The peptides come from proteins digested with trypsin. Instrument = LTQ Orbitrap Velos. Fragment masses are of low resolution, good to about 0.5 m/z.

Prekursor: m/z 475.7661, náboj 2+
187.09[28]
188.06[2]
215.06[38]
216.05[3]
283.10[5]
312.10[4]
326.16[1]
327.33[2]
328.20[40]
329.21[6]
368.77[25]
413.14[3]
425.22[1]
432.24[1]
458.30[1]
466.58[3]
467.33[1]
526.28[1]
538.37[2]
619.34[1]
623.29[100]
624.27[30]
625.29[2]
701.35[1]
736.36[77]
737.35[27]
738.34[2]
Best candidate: TILPIGEAH (prob. 0.99)
Chemical formula: C43H71N11O13
Calculated monoisotopic mass: 949.5233 Da
Matched intensity: 92%
Backbone bonds with an ion: 4 of 8
Residues the ladder does not order: T1-I2, G6-H9
Ions assigned: y(4) (413.14) | y(6) (623.29) | y(6)²⁺ (312.10) | y(7) (736.36) | y(7)²⁺ (368.77) | b(2) (215.06) | b(3) (328.20) | b(4) (425.22) | b(5) (538.37) | a(2) (187.09) | y(6) iso1 (624.27) | y(7) iso1 (737.35)